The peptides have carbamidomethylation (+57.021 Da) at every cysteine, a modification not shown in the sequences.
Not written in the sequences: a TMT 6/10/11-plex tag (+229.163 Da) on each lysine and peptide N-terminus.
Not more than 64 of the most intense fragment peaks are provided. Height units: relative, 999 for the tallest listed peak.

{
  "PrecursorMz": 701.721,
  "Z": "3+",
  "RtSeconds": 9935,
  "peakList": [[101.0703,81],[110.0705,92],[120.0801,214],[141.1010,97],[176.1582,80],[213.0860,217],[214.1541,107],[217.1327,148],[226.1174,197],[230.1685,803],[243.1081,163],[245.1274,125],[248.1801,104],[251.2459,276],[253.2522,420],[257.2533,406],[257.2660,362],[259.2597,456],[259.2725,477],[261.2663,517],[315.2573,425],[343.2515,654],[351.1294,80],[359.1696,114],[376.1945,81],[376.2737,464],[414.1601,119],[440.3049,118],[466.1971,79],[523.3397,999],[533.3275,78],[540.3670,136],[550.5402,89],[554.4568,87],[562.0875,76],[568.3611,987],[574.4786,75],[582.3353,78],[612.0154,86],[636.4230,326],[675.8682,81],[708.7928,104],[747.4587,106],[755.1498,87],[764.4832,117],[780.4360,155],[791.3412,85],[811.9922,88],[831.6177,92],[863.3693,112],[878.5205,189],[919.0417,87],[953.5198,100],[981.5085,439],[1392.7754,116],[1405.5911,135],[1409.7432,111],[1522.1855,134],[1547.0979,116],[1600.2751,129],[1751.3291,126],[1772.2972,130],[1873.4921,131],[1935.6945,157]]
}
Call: IPQPDSNPFNQLFK, probability 0.99
PTMs: only the fixed ones
Calculated mass: 2102.1566 Da
Bond coverage: 10 of 13
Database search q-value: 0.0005
Residues whose order the peaks leave open: P4-D5, S6-N7, P8-F9
Peak assignments: Imm-Q (101.07), Imm-F (120.08), cleaved tag (230.17), a(1) (315.26), b(1) (343.25), internal-NPF (359.17), y(1) (376.27), internal-PDSN (414.16), b(2) (440.30), y(2) (523.34), a(3) (540.37), b(3) (568.36), y(3) (636.42), y(4)-NH3 (747.46), y(4) (764.48), b(5) (780.44), y(5) (878.52), a(7) (953.52), b(7) (981.51)

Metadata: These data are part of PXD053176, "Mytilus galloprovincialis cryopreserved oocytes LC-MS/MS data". The material is from Mytilus galloprovincialis. Recorded for this sample: material: oocytes; multiplexed conditions: seawater control, DMSO 1.5 M, ethylene glycol 1.5 M, each cryoprotectant with flash freezing or monitored slow freezing; fraction: 7. Enzymatic digestion was performed using trypsin. Recorded on LTQ Orbitrap Elite.